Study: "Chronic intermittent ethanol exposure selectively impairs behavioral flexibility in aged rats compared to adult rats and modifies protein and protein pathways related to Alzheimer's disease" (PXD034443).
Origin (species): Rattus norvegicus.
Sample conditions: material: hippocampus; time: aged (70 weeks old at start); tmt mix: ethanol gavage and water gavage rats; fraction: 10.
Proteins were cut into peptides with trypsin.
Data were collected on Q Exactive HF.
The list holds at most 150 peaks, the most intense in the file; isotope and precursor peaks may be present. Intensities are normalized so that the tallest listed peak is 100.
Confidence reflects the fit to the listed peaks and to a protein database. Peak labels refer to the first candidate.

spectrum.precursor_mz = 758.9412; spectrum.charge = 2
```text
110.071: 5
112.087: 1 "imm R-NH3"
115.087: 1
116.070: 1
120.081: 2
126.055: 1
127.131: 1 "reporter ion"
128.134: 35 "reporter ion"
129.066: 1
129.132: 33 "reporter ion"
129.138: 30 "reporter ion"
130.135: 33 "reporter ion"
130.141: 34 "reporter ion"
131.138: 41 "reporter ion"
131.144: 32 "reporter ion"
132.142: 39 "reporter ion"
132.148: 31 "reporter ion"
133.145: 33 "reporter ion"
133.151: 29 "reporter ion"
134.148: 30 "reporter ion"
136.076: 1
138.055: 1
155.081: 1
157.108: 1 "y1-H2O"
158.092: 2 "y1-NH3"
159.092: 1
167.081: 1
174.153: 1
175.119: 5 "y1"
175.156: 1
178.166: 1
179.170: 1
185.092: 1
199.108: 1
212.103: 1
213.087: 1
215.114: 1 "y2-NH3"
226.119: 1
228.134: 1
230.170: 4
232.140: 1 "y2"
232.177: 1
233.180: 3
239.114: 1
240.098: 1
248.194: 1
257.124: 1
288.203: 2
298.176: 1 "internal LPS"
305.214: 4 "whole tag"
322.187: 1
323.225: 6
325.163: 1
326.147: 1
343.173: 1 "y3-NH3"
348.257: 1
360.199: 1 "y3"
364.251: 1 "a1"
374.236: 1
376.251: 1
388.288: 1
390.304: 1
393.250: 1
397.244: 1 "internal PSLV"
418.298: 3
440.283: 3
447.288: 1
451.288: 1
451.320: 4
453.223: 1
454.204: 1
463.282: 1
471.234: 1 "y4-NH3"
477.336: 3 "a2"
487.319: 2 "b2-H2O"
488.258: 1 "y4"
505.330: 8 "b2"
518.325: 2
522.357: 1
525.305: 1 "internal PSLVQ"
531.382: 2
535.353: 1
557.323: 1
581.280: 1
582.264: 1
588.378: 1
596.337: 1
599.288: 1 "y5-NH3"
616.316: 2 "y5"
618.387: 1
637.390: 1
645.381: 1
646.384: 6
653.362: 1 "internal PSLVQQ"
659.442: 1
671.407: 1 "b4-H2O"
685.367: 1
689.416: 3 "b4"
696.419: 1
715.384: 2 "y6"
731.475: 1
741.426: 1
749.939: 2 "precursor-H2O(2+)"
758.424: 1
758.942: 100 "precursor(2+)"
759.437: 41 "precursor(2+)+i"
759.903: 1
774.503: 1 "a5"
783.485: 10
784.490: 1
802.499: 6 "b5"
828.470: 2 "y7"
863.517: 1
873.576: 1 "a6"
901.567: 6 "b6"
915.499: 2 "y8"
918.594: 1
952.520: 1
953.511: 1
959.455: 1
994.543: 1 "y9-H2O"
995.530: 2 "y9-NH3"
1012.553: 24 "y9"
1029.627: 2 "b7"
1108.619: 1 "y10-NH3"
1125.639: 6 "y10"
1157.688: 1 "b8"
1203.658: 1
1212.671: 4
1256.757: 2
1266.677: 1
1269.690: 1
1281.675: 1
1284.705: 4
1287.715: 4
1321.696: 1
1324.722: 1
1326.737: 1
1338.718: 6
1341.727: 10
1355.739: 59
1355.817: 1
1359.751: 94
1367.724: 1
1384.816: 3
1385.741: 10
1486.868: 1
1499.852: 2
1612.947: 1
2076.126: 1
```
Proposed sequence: [TMTpro]-SLPSLVQQQGR (confidence 0.99)
Calculated monoisotopic mass: 1515.8694 Da; Precursor mass error: -1.0 ppm; Intensity explained: 68%; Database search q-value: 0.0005; From protein: Neurochondrin (Ncdn, O35095); Residues: 552-562; Observed mass: 1515.868 Da; Specificity: one end was not made by the enzyme